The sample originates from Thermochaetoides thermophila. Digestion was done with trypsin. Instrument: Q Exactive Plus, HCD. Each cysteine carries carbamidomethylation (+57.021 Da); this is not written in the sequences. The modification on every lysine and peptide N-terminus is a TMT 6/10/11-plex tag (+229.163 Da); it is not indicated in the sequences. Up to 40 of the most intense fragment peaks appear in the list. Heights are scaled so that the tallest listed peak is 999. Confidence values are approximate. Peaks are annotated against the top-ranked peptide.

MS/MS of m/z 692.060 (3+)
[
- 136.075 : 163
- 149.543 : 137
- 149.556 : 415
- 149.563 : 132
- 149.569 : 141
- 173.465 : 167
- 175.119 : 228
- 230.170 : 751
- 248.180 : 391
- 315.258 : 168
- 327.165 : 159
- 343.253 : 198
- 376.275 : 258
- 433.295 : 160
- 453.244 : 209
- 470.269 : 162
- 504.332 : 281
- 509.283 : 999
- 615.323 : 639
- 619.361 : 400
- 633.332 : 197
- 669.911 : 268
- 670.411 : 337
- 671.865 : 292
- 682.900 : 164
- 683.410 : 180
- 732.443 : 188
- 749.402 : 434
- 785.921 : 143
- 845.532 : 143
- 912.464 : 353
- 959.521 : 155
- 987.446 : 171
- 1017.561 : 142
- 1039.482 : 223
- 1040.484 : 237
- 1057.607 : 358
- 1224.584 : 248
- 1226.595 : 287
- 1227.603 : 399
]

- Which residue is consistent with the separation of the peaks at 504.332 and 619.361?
  The separation is 115.029, consistent with asparagine (N) with deamidation at residue mass 115.027.

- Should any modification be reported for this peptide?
  Reportable modification: yes; deamidation on N10.

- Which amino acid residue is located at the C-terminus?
  Lysine (K)

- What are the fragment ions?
  376.275 y1; 433.295 y2; 504.332 y3; 619.361 y4; 732.443 y5; 845.532 y6; 1057.607 y8; 1017.561 b5; 509.283 b5^2; 615.323 b7^2; 671.865 b8^2; 785.921 b10^2; 230.170 cleaved tag

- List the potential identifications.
  * KGEEDPDLIN[Deamidated]AGK [0.99]

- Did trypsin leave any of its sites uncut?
  Missed cleavage count: 1; located after K1.